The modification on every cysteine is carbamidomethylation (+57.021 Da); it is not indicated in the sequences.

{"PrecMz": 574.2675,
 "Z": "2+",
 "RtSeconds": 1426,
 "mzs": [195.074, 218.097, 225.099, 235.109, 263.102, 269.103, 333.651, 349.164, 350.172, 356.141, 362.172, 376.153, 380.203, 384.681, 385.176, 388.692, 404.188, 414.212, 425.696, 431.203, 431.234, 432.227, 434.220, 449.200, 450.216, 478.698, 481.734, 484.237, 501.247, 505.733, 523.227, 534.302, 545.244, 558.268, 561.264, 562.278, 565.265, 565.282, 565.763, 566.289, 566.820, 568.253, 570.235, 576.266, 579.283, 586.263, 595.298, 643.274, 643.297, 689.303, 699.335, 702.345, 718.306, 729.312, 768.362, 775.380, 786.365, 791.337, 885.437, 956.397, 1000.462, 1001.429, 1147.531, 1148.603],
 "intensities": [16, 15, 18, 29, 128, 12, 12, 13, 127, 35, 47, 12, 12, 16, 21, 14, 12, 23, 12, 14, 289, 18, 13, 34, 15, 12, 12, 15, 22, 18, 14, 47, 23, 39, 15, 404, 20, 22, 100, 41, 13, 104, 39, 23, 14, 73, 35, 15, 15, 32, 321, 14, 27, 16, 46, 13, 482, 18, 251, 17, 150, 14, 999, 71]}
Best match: FDVSHMGQAR
Match confidence: secure, 99%
Modified residues: none
Calculated monoisotopic mass: 1146.5240 Da
Precursor mass error: -3.1 ppm
Explained intensity: 84%
Cleavages seen: 6 of 9
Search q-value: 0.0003
Protein: aminomethyltransferase (gcvT, A0A0H3CD57)
Protein's organism: Caulobacter vibrioides
Marked peaks:
225.099	internal SH
235.109	a(2)
263.102	b(2)
350.172	y(6) 2+
356.141	internal SHM
362.172	b(3)
384.681	y(7)-H2O 2+
385.176	y(7)-NH3 2+
414.212	y(4)-NH3
431.234	y(4)
434.220	y(8)-H2O 2+
449.200	b(4)
478.698	b(9)-NH3 2+
545.244	y(5)-NH3
558.268	a(5)
562.278	y(5)
565.265	precursor-H2O 2+
565.763	precursor-NH3 2+
568.253	b(5)-H2O
586.263	b(5)
699.335	y(6)
768.362	y(7)-H2O
786.365	y(7)
885.437	y(8)
956.397	b(9)-NH3
1000.462	y(9)
1147.531	precursor

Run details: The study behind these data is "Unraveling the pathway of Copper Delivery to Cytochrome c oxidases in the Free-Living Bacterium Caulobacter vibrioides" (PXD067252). The sample material stems from Caulobacter vibrioides NA1000. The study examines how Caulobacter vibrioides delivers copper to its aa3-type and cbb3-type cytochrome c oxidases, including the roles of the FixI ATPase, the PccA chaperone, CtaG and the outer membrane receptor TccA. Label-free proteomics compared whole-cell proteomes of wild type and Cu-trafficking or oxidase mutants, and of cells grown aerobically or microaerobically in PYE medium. Peptides were generated by digestion with trypsin. What were the spectra measured on? timsTOF Pro.